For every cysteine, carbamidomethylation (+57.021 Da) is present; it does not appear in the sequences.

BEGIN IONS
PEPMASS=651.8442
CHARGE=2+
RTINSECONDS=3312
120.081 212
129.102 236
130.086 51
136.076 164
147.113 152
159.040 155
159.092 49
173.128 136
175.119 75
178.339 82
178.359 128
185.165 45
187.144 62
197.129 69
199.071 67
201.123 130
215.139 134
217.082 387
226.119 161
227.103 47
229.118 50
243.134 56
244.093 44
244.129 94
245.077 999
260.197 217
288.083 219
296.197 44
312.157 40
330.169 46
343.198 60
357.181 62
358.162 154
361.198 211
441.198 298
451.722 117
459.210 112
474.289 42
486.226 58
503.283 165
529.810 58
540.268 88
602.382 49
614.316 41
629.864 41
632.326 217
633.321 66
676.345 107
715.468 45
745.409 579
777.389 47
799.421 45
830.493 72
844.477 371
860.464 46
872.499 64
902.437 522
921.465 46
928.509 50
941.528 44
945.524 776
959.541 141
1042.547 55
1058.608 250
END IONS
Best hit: DEITVLENELK
P(correct): 0.99
Modifications: none | Elemental formula: C56H95N13O22 | Mass error: +1.8 ppm | Explained intensity: 62% | Stretches of unproven order: D1-E2, N8-E9
Ions assigned: 129.10 y1-H2O, 130.09 y1-NH3, 147.11 y1, 173.13 int(TV-CO), 187.14 int(IT-CO), 197.13 int(IT-H2O), 201.12 int(TV), 215.14 int(IT), 217.08 a2, 243.13 int(EI), 244.09 int(EN), 245.08 b2, 260.20 y2, 330.17 a3, 358.16 b3, 441.20 b4-H2O, 459.21 b4, 503.28 y4, 529.81 y9^2, 540.27 b5-H2O, 614.32 y5-H2O, 632.33 y5, 745.41 y6, 844.48 y7, 945.52 y8, 1058.61 y9

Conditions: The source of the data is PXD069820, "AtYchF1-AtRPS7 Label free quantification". Species of origin: Arabidopsis thaliana. Label-free proteomics of Arabidopsis seedlings overexpressing AtYchF1 or AtRPS7 in their respective knockdown mutant backgrounds. Lines expressing interaction-deficient mutant forms are included to assess the functional significance of the YchF1–RPS7 interaction, with Columbia wild type as a control. Conditions of this sample: material: whole seedlings; time: 11 days old. Enzyme: trypsin. Instrument: Orbitrap Fusion Lumos (fragmentation by HCD).